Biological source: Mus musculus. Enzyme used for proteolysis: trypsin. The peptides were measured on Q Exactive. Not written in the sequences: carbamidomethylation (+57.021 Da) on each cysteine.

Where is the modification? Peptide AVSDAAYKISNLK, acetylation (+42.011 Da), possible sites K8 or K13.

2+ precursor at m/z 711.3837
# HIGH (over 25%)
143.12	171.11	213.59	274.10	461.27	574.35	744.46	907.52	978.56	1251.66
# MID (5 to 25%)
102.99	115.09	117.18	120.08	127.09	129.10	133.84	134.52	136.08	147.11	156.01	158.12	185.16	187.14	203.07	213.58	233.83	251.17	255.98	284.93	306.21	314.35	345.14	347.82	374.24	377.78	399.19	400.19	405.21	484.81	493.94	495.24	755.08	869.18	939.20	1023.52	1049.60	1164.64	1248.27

Fits K8, not K13: y3 at 374.24, y4 at 461.27 and y5 at 574.35. Assigned site K8: AVSDAAYK[+42.0106]ISNLK.

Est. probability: 0.99
What each peak is:
147.11  y1
374.24  y3
461.27  y4
574.35  y5
744.46  y6
907.52  y7
978.56  y8
1049.60  y9
1251.66  y11
171.11  b2
129.10  y1-18
143.12  a2
203.07  internal SD
274.10  internal SDA
345.14  internal SDAA
405.21  internal AYK[+42.0106]
136.08  Y immonium